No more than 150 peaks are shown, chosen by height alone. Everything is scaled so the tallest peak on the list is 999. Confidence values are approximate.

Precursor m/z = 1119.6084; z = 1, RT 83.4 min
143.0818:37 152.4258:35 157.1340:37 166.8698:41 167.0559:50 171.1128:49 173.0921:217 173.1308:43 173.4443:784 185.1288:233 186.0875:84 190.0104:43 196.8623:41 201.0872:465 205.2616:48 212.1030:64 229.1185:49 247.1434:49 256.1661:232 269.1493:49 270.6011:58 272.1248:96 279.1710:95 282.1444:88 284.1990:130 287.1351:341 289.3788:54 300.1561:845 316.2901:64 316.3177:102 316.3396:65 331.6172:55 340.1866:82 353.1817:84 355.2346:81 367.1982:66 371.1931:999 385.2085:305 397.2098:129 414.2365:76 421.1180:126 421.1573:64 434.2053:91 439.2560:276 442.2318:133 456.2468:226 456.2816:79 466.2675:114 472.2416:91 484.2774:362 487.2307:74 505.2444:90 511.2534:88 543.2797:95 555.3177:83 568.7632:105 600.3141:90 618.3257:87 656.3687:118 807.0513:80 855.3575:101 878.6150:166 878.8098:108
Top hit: AEVALATGQFL (0.99)
PTMs: none
Elemental formula: C51H82N12O16
Precursor error: +3.5 ppm
Measured neutral mass: 1118.601 Da
Residues the ladder does not order: A1-E2, G8-Q9, F10-L11
Fragment matches:
| m/z | ion |
|---|---|
| 371.1931 | b4 |
| 300.1561 | b3 |
| 201.0872 | b2 |
| 484.2774 | b5 |
| 287.1351 | int TGQ |
| 256.1661 | int ALA |
| 173.0921 | a2 |
| 284.1990 | int VAL |
| 656.3687 | b7 |
| 466.2675 | b5-H2O |
| 279.1710 | y2 |
| 434.2053 | int TGQF |
| 618.3257 | y6-H2O |
| 555.3177 | b6 |
| 355.2346 | int VALA |
| 456.2816 | a5 |

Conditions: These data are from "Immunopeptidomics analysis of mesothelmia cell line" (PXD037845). The biological source of the sample is Homo sapiens. The experiment did not involve protease digestion of the sample. Note that the instrument was Orbitrap Fusion.